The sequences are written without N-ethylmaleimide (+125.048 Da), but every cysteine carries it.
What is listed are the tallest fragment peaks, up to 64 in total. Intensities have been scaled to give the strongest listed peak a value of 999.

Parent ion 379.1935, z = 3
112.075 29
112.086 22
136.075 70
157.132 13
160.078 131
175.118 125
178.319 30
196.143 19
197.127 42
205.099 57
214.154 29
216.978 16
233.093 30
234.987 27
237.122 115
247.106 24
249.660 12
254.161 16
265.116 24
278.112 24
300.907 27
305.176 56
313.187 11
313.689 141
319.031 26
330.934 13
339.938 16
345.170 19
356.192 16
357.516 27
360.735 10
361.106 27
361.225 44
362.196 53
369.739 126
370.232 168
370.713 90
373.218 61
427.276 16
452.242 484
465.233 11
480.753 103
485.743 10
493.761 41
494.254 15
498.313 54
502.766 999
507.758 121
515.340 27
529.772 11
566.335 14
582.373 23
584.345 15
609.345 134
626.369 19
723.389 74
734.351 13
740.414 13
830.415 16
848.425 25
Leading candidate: MTYNPRPTR (confidence 99%)
Molecular formula: C48H78N16O14S | Theoretical neutral mass: 1134.5604 Da | Bond coverage: 6 of 8 | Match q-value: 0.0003
Peak assignments: 112.086 imm. R-NH3, 136.075 imm. Y, 175.118 y1, 205.099 a2, 233.093 b2, 237.122 internal-TY-CO, 247.106 internal-TY-H2O, 254.161 internal-PR, 265.116 internal-TY, 278.112 internal-YN, 305.176 y5-NH3^2, 313.689 y5^2, 356.192 y3-NH3, 362.196 y6-NH3^2, 370.713 y6^2, 373.218 y3, 452.242 y7^2, 493.761 y8-H2O^2, 494.254 y8-NH3^2, 502.766 y8^2, 609.345 y5-NH3, 626.369 y5, 723.389 y6-NH3, 740.414 y6

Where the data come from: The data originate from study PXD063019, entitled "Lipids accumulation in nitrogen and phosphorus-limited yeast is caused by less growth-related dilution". Species in the dataset: Yarrowia lipolytica and Rhodotorula toruloides. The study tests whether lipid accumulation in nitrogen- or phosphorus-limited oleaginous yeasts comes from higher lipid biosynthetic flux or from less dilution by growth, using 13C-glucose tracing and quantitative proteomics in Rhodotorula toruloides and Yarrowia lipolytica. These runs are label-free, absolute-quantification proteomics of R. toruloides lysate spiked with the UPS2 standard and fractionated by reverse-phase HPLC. Sample conditions: strain: IFO0880; material: cells; method: label-free data-dependent acquisition, Orbitrap Fusion Lumos. Proteolytic enzyme: trypsin. The peptide ions were fragmented by HCD.